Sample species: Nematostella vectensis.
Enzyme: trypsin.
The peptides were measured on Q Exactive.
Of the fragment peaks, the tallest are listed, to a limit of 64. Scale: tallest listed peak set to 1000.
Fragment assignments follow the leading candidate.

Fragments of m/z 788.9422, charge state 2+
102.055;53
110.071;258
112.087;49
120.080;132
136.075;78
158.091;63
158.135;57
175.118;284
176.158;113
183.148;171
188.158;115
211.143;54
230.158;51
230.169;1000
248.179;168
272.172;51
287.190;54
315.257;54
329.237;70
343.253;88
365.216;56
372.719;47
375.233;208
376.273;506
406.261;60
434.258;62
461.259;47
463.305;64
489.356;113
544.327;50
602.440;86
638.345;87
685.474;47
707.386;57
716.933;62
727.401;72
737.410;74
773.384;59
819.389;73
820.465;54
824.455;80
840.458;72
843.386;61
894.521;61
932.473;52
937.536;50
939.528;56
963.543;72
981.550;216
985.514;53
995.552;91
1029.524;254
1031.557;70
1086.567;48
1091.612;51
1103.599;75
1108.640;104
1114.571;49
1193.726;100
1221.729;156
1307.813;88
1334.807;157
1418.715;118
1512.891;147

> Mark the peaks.
376.273 is y1; 463.305 is y2; 840.458 is y5; 939.528 is y6; 287.190 is b1; 434.258 is b2; 638.345 is b4; 737.410 is b5; 1114.571 is b8; 461.259 is y6-H2O^2+; 406.261 is a2; 102.055 is imm. E; 120.080 is imm. F; 230.169 is intact tag

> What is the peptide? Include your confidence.
* [TMT6plex]-GFGFVTFESK[TMT6plex] (confidence 0.99)